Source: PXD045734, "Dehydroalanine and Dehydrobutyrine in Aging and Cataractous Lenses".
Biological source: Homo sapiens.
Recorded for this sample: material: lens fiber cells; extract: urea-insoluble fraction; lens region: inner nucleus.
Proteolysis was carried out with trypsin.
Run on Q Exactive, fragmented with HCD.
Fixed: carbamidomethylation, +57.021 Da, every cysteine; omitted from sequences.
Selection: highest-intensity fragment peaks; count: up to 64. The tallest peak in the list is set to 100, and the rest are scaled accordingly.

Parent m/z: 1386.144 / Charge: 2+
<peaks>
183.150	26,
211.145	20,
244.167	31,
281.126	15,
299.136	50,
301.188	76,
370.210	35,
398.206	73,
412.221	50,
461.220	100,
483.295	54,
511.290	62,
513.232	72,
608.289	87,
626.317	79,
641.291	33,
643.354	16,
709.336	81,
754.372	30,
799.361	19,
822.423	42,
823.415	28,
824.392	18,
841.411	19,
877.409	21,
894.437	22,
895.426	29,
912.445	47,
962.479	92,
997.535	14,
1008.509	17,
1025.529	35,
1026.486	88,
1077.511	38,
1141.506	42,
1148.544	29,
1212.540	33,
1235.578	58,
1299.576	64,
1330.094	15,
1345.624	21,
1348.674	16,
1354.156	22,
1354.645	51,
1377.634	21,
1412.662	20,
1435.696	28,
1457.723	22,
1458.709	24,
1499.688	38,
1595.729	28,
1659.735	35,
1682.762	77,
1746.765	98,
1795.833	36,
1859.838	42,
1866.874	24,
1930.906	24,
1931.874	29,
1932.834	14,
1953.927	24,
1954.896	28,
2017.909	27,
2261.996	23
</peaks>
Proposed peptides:
- LPSNVDQSALSCSLSADGM(ox)LTFCGPK [0.99]
Mods: oxidation on M19 | Backbone bonds with an ion: 21 of 25 | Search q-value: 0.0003 | From protein: Alpha-crystallin A chain (CRYAA, P02489)
Interpreted peaks: 461.220: y4, 1746.765: y16, 962.479: y9-CH4SO, 1026.486: y9, 608.289: y5, 709.336: y6, 626.317: b6, 1682.762: y16-CH4SO, 301.188: y3, 398.206: internal PSNV, 513.232: internal PSNVD, 1299.576: y12, 511.290: b5, 1235.578: y12-CH4SO, 483.295: a5, 412.221: b4, 299.136: internal PSN, 912.445: b9, 822.423: y7, 1859.838: y17, 1141.506: y10, 1499.688: y14, 1077.511: y10-CH4SO, 1795.833: y17-CH4SO, 1659.735: y15, 1025.529: b10, 1212.540: y11, 641.291: internal PSNVDQ, 244.167: y2, 754.372: b7, 1148.544: y11-CH4SO, 895.426: b9-NH3, 1435.696: y14-CH4SO, 1595.729: y15-CH4SO, 2017.909: y19, 183.150: a2, 1866.874: y18-CH4SO, 894.437: b9-H2O, 1377.634: parent-NH3^2+, 211.145: b2, 1412.662: y13, 841.411: b8, 1008.509: b10-NH3, 281.126: internal PSN-H2O, 1932.834: b19-NH3, 997.535: a10